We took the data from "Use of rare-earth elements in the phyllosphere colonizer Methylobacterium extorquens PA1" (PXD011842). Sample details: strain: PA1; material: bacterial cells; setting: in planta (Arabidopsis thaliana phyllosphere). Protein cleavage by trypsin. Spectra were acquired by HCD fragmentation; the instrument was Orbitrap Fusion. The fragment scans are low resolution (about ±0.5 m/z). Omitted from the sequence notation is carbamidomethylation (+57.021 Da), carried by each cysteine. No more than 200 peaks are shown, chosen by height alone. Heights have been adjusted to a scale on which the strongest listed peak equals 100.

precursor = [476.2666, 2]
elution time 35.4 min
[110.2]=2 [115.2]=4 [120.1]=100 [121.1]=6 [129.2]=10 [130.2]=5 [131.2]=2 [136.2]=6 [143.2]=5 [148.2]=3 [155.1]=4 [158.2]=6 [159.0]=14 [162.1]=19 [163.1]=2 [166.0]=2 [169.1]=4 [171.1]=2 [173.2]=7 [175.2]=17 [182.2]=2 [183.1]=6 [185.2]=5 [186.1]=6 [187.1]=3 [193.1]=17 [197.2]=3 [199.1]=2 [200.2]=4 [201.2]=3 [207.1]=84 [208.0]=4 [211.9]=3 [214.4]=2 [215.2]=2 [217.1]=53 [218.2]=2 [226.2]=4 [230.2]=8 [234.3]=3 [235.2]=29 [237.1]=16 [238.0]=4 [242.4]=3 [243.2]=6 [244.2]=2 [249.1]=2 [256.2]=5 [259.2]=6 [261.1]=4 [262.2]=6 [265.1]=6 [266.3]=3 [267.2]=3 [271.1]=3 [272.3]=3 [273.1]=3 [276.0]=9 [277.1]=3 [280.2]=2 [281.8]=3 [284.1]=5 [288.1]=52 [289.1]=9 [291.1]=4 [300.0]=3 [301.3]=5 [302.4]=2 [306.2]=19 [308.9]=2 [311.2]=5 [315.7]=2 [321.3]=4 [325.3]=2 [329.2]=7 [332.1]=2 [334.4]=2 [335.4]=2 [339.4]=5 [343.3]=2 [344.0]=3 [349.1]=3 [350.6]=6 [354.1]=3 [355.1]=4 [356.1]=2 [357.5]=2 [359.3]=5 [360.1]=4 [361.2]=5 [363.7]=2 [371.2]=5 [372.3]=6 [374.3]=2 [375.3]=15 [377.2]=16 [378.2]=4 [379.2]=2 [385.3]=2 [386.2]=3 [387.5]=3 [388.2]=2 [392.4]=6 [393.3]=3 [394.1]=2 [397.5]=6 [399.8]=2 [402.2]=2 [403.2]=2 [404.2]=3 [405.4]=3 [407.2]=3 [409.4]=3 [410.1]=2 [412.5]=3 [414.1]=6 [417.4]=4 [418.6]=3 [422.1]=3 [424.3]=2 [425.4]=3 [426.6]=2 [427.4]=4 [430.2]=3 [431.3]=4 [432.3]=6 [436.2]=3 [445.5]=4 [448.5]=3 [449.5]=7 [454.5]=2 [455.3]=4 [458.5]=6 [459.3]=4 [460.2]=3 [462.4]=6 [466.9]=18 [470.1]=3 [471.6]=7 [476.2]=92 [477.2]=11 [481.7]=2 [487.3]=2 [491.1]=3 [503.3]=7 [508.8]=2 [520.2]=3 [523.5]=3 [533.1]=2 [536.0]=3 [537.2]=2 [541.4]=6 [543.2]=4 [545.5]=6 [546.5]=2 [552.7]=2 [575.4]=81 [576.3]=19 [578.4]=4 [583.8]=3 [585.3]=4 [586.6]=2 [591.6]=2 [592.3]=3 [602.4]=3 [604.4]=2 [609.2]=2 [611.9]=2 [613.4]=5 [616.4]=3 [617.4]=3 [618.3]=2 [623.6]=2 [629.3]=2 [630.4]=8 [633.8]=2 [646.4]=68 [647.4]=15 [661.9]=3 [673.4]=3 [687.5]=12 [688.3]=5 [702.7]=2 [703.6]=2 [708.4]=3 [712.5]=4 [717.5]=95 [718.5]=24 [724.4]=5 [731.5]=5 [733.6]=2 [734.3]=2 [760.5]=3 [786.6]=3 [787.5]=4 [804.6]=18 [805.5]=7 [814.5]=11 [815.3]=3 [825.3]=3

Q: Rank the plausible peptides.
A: FSAAVTVTR (prob. 99%)

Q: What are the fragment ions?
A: 175.2 y1 +R, 375.3 y3 +VT, 575.4 y5 +VT, 646.4 y6 +A, 717.5 y7 +A, 804.6 y8 +S, 235.2 b2 +FS, 306.2 b3 +A, 377.2 b4 +A, 217.1 b2-H2O, 207.1 a2, 288.1 b3-H2O or y5²⁺, 378.2 b4 isotope, 576.3 y5 isotope, 647.4 y6 isotope, 718.5 y7 isotope, 805.5 y8 isotope

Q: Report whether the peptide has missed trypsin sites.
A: None.

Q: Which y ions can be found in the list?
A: y1, y3, y5, y6, y7 and y8.

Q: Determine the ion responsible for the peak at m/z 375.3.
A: The peak at m/z 375.3 comes from y3, that is, the last 3 residues (VTR), charge 1+.